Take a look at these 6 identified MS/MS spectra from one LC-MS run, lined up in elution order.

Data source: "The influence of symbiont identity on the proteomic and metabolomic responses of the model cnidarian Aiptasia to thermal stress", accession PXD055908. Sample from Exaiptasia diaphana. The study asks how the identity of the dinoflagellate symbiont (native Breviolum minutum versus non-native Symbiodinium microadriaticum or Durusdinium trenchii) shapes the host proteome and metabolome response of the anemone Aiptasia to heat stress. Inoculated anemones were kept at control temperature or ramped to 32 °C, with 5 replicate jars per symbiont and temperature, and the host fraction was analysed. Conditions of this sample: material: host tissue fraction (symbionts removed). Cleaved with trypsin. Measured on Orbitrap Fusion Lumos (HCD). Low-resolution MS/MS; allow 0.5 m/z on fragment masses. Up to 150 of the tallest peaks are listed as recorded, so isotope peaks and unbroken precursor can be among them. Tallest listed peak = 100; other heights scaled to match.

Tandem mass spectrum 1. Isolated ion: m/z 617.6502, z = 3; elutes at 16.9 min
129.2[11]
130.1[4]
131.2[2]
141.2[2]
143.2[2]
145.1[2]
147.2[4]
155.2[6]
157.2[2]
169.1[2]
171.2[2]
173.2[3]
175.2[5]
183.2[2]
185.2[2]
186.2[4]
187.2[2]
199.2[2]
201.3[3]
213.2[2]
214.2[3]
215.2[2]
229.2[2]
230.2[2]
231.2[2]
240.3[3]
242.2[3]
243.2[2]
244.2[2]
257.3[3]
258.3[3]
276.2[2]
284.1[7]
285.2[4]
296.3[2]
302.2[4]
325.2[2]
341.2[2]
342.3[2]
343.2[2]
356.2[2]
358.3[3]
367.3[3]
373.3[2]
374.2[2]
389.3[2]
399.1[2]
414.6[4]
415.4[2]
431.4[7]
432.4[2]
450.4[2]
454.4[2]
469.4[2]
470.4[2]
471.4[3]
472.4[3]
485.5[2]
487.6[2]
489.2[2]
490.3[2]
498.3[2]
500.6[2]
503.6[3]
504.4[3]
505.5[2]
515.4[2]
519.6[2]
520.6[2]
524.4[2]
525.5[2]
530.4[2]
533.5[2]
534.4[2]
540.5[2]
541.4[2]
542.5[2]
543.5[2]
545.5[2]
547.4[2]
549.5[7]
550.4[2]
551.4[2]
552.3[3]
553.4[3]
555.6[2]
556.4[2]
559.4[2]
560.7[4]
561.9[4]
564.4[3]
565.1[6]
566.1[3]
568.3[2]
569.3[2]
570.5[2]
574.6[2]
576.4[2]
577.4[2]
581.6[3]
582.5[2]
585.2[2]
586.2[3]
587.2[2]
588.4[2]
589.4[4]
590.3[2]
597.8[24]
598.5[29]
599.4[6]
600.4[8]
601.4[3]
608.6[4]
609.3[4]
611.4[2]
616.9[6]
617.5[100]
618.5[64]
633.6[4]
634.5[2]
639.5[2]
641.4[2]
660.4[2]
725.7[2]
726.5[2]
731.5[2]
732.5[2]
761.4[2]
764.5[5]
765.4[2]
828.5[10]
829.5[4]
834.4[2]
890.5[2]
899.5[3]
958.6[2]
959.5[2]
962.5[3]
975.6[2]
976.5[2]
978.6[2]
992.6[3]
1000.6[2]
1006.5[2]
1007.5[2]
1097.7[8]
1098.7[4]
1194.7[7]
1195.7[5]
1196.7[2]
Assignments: 147.2 (y1), 431.4 (y3), 660.4 (y5), 731.5 (y6), 828.5 (y7), 899.5 (y8), 1000.6 (y9), 1097.7 (y10), 549.5 (y10(2+)), 1194.7 (y11), 597.8 (y11(2+)), 633.6 (y12(2+)), 890.5 (y17(2+)), 173.2 (b2), 302.2 (b3), 129.2 (y1-H2O), 155.2 (b2-H2O), 498.3 (b5-NH3), 568.3 (b6-H2O), 145.1 (a2), 432.4 (y3 isotope), 829.5 (y7 isotope), 1098.7 (y10 isotope), 1195.7 (y11 isotope)
Suggested sequence: ATEVNAAPPTAPANDKRQ (prob. 99%)

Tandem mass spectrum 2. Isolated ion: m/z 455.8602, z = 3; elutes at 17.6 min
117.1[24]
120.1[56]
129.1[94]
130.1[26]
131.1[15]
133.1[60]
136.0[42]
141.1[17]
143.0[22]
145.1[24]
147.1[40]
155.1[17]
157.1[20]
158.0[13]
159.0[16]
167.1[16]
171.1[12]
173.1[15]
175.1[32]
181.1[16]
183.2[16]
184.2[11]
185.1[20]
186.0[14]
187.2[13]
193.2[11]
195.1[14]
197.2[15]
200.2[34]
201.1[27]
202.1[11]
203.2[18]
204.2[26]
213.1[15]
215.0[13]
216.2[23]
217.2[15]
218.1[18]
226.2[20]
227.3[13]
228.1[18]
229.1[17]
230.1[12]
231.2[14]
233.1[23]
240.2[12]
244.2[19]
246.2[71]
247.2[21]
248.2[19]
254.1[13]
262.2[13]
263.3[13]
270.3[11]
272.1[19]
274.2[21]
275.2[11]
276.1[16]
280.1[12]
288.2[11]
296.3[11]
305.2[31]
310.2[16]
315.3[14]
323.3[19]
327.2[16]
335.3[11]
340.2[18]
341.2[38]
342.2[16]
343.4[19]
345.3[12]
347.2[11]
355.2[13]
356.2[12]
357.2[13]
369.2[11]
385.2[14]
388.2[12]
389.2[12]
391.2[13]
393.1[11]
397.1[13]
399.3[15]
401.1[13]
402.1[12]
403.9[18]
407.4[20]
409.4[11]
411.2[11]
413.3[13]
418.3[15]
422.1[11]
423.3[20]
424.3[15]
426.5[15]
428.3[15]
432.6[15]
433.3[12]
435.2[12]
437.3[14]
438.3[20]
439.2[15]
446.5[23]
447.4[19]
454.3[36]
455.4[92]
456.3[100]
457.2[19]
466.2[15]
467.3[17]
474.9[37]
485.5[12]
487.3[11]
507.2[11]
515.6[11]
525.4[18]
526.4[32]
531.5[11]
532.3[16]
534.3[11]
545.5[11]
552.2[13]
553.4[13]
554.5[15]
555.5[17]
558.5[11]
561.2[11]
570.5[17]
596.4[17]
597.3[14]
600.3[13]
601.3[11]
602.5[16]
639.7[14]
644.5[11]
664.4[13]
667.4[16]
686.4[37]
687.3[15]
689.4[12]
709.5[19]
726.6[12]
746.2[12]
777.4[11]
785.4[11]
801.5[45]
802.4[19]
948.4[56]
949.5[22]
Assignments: 147.1 (y1), 204.2 (y2), 341.2 (y3), 526.4 (y5), 686.4 (y6), 801.5 (y7), 948.4 (y8), 474.9 (y8(2+)), 531.5 (y9(2+)), 145.1 (b2), 305.2 (b3), 418.3 (b4), 129.1 (y1-H2O), 120.1 (immonium F), 687.3 (y6 isotope), 802.4 (y7 isotope), 949.5 (y8 isotope)
Suggested sequence: SGC[Carbamidomethyl]IFDC[Carbamidomethyl]GQHGK (prob. 99%)

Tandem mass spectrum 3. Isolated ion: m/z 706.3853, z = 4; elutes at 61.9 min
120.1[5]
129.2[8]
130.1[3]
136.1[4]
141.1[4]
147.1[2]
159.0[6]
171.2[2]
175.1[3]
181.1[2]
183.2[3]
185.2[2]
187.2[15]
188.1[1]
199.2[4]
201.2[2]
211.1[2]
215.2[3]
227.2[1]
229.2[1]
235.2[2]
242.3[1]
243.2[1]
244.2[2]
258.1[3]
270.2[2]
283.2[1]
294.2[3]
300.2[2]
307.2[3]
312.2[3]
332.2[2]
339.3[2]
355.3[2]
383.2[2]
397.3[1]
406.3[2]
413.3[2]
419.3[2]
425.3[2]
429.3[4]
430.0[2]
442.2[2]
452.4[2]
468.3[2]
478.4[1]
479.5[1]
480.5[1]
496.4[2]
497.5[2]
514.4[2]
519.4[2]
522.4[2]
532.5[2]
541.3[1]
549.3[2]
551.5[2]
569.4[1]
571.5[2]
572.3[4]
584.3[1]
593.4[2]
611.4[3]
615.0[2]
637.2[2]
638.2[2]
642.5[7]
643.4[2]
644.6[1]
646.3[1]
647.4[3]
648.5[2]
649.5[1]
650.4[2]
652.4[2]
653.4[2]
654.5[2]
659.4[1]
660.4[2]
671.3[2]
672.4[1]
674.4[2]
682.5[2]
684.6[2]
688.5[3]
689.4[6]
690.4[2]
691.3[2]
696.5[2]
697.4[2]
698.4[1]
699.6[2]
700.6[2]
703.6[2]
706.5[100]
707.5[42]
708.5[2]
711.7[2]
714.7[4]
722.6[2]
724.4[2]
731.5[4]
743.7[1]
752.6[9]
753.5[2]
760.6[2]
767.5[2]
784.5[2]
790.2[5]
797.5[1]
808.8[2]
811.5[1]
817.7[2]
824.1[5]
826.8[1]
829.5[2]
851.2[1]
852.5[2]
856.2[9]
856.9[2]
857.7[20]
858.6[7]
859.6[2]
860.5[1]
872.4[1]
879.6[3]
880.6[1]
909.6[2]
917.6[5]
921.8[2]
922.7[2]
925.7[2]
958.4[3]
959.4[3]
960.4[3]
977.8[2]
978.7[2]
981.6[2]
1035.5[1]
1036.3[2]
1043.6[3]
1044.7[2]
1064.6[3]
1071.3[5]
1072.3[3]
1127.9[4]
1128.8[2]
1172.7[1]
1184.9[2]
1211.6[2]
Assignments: 147.1 (y1), 307.2 (y2), 406.3 (y3), 519.4 (y4), 647.4 (y5), 760.6 (y6), 1043.6 (y9), 1172.7 (y10), 752.6 (y13(2+)), 921.8 (y16(2+)), 1035.5 (y18(2+)), 1071.3 (y19(2+)), 1127.9 (y20(2+)), 856.2 (y23(3+)), 187.2 (b2), 258.1 (b3), 355.3 (b4), 569.4 (b6), 981.6 (b10), 660.4 (b13(2+)), 129.2 (y1-H2O), 159.0 (a2), 857.7 (y7 or y15(2+)), 1044.7 (y9 isotope)
Suggested sequence: GEAPTLLADLKPIETTEGEPIKLVC[Carbamidomethyl]K (prob. 99%)

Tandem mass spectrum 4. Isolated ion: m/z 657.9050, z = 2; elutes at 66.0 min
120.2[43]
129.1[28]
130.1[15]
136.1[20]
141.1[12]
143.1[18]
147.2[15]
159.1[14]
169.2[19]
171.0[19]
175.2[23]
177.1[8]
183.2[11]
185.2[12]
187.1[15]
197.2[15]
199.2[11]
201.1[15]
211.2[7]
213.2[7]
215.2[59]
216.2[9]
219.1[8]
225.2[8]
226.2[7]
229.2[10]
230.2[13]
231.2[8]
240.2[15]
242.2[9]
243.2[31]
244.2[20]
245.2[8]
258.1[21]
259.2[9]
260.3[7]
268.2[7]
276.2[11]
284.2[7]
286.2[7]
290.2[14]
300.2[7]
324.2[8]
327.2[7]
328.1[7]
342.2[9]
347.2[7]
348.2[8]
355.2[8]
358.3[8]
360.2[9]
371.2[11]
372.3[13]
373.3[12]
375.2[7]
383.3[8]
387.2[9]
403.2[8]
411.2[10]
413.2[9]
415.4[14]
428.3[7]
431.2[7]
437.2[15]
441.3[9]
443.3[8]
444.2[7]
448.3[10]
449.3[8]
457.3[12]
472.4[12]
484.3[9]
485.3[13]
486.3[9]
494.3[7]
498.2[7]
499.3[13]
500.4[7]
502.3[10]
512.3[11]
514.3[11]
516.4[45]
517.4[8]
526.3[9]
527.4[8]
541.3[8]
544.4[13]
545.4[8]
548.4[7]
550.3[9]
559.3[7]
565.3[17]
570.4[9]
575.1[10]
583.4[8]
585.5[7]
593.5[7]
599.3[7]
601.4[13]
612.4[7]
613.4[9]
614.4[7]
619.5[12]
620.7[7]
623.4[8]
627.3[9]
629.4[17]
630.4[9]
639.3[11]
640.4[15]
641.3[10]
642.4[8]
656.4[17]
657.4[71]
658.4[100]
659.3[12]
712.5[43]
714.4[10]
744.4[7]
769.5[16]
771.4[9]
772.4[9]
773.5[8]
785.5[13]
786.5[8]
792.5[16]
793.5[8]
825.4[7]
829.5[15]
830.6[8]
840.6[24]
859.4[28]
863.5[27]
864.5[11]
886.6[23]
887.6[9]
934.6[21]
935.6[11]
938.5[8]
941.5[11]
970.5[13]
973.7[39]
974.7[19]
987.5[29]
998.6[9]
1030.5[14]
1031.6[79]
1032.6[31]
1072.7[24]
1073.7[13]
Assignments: 147.2 (y1), 472.4 (y4), 619.5 (y5), 829.5 (y7), 886.6 (y8), 973.7 (y9), 1072.7 (y10), 243.2 (b2), 342.2 (b3), 583.4 (b6), 129.1 (y1-H2O), 225.2 (b2-H2O), 324.2 (b3-H2O), 411.2 (b4-H2O), 565.3 (b6-H2O), 215.2 (a2), 120.2 (immonium F), 830.6 (y7 isotope), 887.6 (y8 isotope), 974.7 (y9 isotope), 1073.7 (y10 isotope)
Suggested sequence: EIVSGPLFVIIK (prob. 99%)

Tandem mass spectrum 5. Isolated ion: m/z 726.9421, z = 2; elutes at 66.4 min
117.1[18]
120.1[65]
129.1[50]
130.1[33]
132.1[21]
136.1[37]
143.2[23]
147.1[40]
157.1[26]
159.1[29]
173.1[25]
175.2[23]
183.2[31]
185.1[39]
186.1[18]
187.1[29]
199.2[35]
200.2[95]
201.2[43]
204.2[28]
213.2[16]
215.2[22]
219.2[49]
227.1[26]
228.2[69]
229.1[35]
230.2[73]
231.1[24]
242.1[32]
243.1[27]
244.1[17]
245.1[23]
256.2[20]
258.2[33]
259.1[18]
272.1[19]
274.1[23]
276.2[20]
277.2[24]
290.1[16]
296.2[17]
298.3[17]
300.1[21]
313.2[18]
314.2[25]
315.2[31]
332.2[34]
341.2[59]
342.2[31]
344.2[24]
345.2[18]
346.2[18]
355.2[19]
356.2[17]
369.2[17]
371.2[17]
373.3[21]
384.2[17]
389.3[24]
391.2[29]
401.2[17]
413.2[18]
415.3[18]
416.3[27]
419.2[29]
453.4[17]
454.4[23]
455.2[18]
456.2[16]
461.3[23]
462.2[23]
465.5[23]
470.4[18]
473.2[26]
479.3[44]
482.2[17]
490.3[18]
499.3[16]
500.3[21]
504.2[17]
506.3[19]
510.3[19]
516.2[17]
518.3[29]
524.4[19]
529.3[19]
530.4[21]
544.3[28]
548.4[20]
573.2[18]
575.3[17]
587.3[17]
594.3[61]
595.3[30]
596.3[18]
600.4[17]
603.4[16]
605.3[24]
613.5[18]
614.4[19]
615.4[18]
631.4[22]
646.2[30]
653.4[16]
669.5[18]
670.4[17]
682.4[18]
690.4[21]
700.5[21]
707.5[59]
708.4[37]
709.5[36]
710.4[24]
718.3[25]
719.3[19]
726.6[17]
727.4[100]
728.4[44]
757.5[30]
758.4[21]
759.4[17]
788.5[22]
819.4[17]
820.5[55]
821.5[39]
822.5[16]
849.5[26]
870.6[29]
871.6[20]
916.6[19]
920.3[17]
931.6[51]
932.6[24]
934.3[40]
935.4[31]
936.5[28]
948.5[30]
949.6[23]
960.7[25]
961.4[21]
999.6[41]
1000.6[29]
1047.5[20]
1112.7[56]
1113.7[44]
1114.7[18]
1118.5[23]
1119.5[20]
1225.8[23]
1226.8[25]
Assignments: 147.1 (y1), 416.3 (y4), 529.3 (y5), 757.5 (y7), 870.6 (y8), 999.6 (y9), 1112.7 (y10), 1225.8 (y11), 228.2 (b2), 341.2 (b3), 454.4 (b4), 129.1 (y1-H2O), 200.2 (a2), 313.2 (a3), 871.6 (y8 isotope), 1000.6 (y9 isotope), 1113.7 (y10 isotope)
Suggested sequence: NLIIELNNLGVIK (prob. 99%)

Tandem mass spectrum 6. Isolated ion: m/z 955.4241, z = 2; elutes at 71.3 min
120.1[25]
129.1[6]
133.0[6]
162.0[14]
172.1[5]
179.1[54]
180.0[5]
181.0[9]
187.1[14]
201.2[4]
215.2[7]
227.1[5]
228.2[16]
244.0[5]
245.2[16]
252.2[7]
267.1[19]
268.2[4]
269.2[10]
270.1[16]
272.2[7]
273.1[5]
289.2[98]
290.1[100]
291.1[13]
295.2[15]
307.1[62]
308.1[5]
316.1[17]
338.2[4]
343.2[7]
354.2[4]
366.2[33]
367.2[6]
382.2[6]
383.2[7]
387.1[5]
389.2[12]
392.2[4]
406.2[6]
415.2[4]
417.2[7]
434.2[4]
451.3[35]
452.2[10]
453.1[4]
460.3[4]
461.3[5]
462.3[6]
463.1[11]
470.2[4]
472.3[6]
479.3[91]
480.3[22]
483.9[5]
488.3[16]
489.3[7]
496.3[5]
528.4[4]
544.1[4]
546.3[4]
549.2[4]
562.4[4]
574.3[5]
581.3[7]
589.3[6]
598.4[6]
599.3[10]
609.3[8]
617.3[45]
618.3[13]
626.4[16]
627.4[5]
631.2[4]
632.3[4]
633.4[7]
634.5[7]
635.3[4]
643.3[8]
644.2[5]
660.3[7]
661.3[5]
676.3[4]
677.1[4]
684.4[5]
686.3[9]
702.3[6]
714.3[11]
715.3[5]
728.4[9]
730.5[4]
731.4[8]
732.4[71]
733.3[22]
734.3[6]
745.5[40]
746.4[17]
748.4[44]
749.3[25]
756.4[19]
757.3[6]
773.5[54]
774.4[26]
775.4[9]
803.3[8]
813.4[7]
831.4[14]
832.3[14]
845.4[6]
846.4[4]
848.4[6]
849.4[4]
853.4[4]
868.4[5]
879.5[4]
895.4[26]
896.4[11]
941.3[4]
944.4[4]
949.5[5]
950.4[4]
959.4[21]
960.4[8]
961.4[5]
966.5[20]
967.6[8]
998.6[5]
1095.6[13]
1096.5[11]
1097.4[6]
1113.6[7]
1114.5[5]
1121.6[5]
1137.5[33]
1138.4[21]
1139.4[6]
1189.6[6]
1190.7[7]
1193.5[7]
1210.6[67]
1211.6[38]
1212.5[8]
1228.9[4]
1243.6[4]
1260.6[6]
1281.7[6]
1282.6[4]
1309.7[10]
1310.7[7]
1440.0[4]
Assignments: 179.1 (y1), 307.1 (y2), 406.2 (y3), 868.4 (y7), 1137.5 (y10), 295.2 (b2), 392.2 (b3), 546.3 (b5), 660.3 (b6), 773.5 (b7), 1189.6 (b11), 1260.6 (b12), 289.2 (y2-H2O), 290.1 (y2-NH3), 389.2 (y3-NH3), 966.5 (y8-NH3), 528.4 (b5-H2O), 643.3 (b6-NH3), 756.4 (b7-NH3), 853.4 (b8-NH3), 1243.6 (b12-NH3), 267.1 (a2), 461.3 (a4), 757.3 (b7-NH3 isotope), 774.4 (b7 isotope), 967.6 (y8-NH3 isotope), 1138.4 (y10 isotope)
Suggested sequence: FFPPGNLPGDFAEDVQC[Carbamidomethyl] (prob. 99%)